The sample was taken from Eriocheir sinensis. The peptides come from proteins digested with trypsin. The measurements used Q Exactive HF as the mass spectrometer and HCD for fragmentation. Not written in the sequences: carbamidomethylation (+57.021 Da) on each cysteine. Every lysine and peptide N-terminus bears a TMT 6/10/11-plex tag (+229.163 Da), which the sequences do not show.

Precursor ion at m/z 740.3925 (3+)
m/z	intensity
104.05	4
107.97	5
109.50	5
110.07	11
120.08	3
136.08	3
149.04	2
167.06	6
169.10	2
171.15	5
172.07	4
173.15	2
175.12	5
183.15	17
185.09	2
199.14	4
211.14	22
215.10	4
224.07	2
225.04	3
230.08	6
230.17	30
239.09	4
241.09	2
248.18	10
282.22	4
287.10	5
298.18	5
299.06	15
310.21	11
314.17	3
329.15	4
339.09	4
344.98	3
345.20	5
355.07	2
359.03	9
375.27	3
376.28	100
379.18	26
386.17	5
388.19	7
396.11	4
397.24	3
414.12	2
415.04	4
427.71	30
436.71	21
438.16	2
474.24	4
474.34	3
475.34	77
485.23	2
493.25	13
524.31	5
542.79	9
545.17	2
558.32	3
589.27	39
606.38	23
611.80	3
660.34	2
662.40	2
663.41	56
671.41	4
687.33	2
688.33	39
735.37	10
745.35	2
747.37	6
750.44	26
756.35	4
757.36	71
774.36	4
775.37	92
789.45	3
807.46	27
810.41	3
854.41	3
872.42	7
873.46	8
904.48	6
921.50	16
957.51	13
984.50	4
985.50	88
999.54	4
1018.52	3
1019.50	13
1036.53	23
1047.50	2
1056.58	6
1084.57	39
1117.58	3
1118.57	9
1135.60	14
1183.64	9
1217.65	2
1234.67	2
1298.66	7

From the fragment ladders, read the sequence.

Precursor: m/z 740.3925; charge: 3+; neutral mass: 2218.156 Da.

y series read C-terminus first; origin at water plus a proton (19.018):
y1 376.28: +357.26 = K(+229.16)
y2 475.34: +99.06 = V
y3 606.38: +131.04 = M
y4 663.41: +57.03 = G
y5 750.44: +87.03 = S
y6 807.46: +57.02 = G
y7 921.50: +114.04 = N
y8 1036.53: +115.03 = D
y9 1135.60: +99.07 = V
y10 1234.67: +99.07 = V
Going from the last y ion to the whole peptide (MH+): 984.49 = a gap, not read here

b ions, from the N-terminus, starting at a proton (1.007):
b1 345.20: +344.19 = D with the terminal +229.16
b2 474.24: +129.04 = E
b3 589.27: +115.03 = D
b4 688.33: +99.06 = V
b5 775.37: +87.04 = S
b6 872.42: +97.05 = P
b7 985.50: +113.08 = L/I
b8 1084.57: +99.07 = V
b9 1183.64: +99.07 = V
b10 1298.66: +115.02 = D

The assignment is DEDVSPLVVDNGSGMVK, and calculation gives its mass as 2218.156 Da. Telling L from I takes more than these masses.

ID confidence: 99%
Annotated peaks: 376.28 y(1); 475.34 y(2); 606.38 y(3); 663.41 y(4); 750.44 y(5); 807.46 y(6); 921.50 y(7); 1036.53 y(8); 1135.60 y(9); 1234.67 y(10); 873.46 y(15)(2+); 345.20 b(1); 474.24 b(2); 589.27 b(3); 688.33 b(4); 775.37 b(5); 872.42 b(6); 985.50 b(7); 1084.57 b(8); 1183.64 b(9); 1298.66 b(10); 789.45 y(6)-18; 904.48 y(7)-17; 1018.52 y(8)-18; 1019.50 y(8)-17; 1117.58 y(9)-18; 1118.57 y(9)-17; 1217.65 y(10)-17; 757.36 b(5)-18; 854.41 b(6)-18; 660.34 a(4); 747.37 a(5); 957.51 a(7); 1056.58 a(8); 171.15 int. VV-28; 172.07 int. NG; 183.15 int. PL-28; 185.09 int. SP; 199.14 int. VV; 211.14 int. PL; 215.10 int. DV; 230.08 int. DN; 287.10 int. DNG; 298.18 int. SPL; 310.21 int. PLV; 314.17 int. VVD; 329.15 int. VDN; 386.17 int. VDNG; 397.24 int. VSPL; 524.31 int. PLVVD; 104.05 M immonium; 230.17 intact tag